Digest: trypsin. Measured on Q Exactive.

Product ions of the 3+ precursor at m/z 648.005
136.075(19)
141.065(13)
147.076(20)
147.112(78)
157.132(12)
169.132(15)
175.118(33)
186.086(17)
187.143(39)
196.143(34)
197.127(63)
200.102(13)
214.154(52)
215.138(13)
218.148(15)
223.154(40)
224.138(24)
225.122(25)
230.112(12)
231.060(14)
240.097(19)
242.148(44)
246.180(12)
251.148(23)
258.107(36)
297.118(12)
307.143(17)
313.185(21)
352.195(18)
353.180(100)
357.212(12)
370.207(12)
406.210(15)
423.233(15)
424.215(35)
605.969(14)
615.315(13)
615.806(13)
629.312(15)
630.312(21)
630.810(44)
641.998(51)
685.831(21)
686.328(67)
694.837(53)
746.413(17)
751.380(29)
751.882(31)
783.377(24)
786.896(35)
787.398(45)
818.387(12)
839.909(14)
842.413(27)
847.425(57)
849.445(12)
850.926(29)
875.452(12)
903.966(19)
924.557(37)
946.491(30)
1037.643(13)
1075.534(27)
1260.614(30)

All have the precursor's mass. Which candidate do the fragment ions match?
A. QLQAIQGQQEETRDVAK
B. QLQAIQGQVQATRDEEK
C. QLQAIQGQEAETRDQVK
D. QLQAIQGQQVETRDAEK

C - QLQAIQGQEAETRDQVK. b and y ions that find a matching peak: 11 for A, 10 for B, 14 for C and 10 for D.

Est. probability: 99%
Fragment assignments: y1 = 147.112, y2 = 246.180, y6 = 746.413, y7 = 875.452, y8 = 946.491, y9 = 1075.534, y11 = 1260.614, y11++ = 630.810, y12++ = 694.837, y13++ = 751.380, y14++ = 786.896, y15++ = 850.926, b2 = 242.148, b3 = 370.207, y3-NH3 = 357.212, y12-H2O++ = 685.831, y12-NH3++ = 686.328, y15-NH3++ = 842.413, b2-H2O = 224.138, b2-NH3 = 225.122, b3-H2O = 352.195, b3-NH3 = 353.180, b4-H2O = 423.233, b4-NH3 = 424.215, b15-H2O++ = 839.909, a2 = 214.154, precursor-H2O+++ = 641.998, internal QG = 186.086, internal QA = 200.102, internal QE-CO = 230.112, internal QE-H2O = 240.097, internal QE = 258.107, internal LQA = 313.185, y13++ isotope = 751.882, y14++ isotope = 787.398